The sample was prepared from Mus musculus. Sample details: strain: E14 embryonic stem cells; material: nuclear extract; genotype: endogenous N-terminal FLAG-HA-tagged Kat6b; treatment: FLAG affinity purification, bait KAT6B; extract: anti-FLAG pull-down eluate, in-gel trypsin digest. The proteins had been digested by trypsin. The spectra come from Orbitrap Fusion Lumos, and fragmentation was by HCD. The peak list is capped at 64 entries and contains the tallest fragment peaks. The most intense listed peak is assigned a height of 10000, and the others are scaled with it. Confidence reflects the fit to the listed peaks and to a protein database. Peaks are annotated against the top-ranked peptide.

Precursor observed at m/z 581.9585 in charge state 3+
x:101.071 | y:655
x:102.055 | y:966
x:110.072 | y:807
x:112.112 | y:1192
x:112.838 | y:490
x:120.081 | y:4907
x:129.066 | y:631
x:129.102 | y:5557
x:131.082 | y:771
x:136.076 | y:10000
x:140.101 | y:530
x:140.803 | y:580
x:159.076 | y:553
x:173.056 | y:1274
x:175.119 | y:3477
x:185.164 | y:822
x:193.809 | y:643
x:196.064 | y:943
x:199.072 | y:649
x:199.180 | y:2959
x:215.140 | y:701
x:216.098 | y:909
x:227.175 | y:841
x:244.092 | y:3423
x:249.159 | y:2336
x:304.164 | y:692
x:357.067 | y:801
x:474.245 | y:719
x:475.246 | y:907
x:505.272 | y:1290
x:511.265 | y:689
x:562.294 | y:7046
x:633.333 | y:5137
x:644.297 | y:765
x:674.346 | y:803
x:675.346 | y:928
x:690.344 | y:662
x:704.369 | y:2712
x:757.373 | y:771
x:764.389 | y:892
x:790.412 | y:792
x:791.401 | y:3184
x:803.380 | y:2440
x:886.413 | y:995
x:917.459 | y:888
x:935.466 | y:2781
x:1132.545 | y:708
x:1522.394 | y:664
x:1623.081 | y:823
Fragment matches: 101.07 imm(Q), 120.08 imm(F), 129.07 internal-AG, 131.08 internal-AS-CO, 136.08 imm(Y), 159.08 internal-AS, 175.12 y(1), 216.10 internal-SQ, 505.27 y(5), 562.29 y(6), 633.33 y(7), 704.37 y(8), 790.41 b(7), 791.40 y(9), 935.47 b(8)-H2O
Rank 1: KFLDASQYSAAGGSSVR 0.90
Intensity explained: 53%; Cleavages seen: 7 of 16; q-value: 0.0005; Protein: Exocyst complex component 4 (Exoc4, O35382); Location: 241-257; Observed mass: 1742.854 Da